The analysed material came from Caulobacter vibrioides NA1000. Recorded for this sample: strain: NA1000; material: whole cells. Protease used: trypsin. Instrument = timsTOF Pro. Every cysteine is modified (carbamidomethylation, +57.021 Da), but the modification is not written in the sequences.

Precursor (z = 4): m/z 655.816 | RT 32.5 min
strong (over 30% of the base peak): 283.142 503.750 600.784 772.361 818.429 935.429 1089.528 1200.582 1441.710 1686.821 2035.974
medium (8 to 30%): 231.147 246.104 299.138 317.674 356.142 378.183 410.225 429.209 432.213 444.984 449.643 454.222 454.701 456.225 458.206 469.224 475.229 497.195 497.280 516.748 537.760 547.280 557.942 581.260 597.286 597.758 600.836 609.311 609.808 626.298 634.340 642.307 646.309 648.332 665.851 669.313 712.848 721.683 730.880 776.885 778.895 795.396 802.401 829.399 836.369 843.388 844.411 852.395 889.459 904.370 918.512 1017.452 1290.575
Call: FYFKGEYPEEIQAEAPSHHVNK [99%]
Molecular formula: C121H170N30O36
Calculated mass: 2619.2394 Da
Explained intensity: 49%
Bond coverage: 12 of 21
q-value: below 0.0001
Species: Caulobacter vibrioides
Neutral mass: 2619.235 Da
Order not shown by the fragments: F1-F3, K4-E6, A13-E14, P16-S17, H19-K22
Peaks accounted for: 283.142 is a2, 317.674 is y5^2, 356.142 is int(PEE), 458.206 is b3, 497.280 is y4, 516.748 is b8^2, 581.260 is b9^2, 597.286 is int(PEEIQ), 600.784 is y11-NH3^2, 609.311 is y11^2, 609.808 is y11^2 M+1, 626.298 is b5-NH3, 634.340 is y5, 665.851 is y12^2, 721.683 is y19^3, 772.361 is b6, 818.429 is y7, 889.459 is y8, 935.429 is b7, 1089.528 is y10, 1200.582 is y11-NH3, 1290.575 is b10, 1441.710 is y13-H2O